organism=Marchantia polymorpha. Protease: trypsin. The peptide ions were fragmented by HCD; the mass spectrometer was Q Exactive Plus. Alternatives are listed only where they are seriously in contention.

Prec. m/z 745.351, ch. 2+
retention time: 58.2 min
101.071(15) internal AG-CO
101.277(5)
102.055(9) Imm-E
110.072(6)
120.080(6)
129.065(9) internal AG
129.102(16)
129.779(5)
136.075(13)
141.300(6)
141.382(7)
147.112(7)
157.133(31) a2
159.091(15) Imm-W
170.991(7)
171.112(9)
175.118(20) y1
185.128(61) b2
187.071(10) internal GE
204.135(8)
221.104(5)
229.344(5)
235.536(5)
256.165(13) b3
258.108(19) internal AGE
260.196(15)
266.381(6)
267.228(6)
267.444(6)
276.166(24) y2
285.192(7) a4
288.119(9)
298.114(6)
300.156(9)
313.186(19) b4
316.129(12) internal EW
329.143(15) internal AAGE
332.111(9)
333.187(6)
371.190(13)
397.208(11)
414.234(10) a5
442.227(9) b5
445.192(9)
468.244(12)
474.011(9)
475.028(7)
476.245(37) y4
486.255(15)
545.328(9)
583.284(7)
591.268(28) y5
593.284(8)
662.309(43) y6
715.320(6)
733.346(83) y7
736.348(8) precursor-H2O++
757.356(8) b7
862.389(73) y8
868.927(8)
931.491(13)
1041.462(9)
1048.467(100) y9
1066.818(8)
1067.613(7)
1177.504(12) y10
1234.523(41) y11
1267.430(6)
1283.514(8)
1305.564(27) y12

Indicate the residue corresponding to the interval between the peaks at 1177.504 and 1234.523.
Observed difference: 57.019. Matching residue: glycine (G). Residue mass: 57.021.

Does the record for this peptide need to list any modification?
None.

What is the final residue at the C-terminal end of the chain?
Arginine (R)

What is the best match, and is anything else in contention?
LAAGEWEAADAETR
Certainty: confident, 99%